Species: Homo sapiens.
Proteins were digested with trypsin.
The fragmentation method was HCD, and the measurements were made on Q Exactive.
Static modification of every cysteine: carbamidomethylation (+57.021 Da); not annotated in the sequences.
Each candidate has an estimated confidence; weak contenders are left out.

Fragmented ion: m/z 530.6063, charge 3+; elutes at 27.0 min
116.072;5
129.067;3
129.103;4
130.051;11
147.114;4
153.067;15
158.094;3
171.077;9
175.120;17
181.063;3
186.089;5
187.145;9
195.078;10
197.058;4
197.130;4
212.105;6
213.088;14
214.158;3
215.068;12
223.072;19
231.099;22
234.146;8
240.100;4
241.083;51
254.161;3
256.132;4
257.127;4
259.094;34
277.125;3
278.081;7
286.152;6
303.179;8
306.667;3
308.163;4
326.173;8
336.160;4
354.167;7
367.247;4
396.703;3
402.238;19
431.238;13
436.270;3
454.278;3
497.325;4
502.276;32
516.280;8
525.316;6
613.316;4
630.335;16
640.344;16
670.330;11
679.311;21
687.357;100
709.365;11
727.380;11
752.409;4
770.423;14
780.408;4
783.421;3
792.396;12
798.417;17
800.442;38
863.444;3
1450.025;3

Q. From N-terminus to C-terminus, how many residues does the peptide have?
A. Residue count: 14.

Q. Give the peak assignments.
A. 175.120 is y1 | 303.179 is y2 | 431.238 is y3 | 502.276 is y4 | 630.335 is y5 | 687.357 is y6 | 800.442 is y7 | 158.094 is y1-17 | 286.152 is y2-17 | 670.330 is y6-17 | 783.421 is y7-17 | 257.127 is internal GQA

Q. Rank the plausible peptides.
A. VAQM(+15.99)KDTLGQAQQR
Chance of being right: 99%

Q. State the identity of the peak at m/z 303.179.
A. m/z 303.179 is identified as y2, representing the last 2 residues (QR), charge 1+.

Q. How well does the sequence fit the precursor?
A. Referenced to the computed m/z of 530.6070, the error is -1.3 ppm.